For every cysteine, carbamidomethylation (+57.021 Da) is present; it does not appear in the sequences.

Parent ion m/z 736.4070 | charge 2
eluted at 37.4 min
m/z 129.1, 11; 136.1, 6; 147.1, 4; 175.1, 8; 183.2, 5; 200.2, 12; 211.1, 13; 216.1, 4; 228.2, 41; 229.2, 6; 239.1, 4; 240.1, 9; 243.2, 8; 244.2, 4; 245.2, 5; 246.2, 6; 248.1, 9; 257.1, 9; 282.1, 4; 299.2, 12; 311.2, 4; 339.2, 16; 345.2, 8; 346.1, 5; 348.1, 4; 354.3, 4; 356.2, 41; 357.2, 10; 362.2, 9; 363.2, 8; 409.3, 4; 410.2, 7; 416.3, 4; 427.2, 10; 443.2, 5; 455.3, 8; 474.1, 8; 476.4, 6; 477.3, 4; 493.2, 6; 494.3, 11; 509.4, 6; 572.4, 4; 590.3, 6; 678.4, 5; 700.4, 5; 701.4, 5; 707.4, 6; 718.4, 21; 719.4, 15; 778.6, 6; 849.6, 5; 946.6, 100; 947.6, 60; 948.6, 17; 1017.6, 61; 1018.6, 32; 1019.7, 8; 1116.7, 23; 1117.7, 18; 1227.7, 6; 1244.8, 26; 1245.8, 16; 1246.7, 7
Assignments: 175.1 (y1 +R), 345.2 (y3 +GL), 416.3 (y4 +A), 707.4 (y6 +YQ), 778.6 (y7 +A), 849.6 (y8 +A), 946.6 (y9 +P), 474.1 (y9++), 1017.6 (y10 +A), 1116.7 (y11 +V), 1244.8 (y12 +Q), 228.2 (b2 +VQ), 356.2 (b3 +Q), 455.3 (b4 +V), 1227.7 (y12-NH3), 211.1 (b2-NH3), 339.2 (b3-NH3), 200.2 (a2), 136.1 (Imm-Y), 357.2 (b3 iso1), 947.6 (y9 iso1), 1018.6 (y10 iso1), 1117.7 (y11 iso1), 1245.8 (y12 iso1)
Call: VQQVAPAAYQAGLR (99%)
Modified residues: none
Bonds covered: 10 of 13
Source protein: Uncharacterized protein (Tb09.211.1220, Q38E33)
Observed mass: 1470.799 Da

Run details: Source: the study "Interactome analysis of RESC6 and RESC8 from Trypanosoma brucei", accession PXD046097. The sample under study is from Trypanosoma brucei. Sample conditions: strain: procyclic form 29-13; material: mitochondrial extract; extract: streptavidin pulldown of biotinylated proteins; genotype: RESC8-TurboID, RESC14 RNAi. Cleavage enzyme: trypsin. Instrument: Orbitrap Fusion Lumos, HCD. Fragment masses are of low resolution, good to about 0.5 m/z.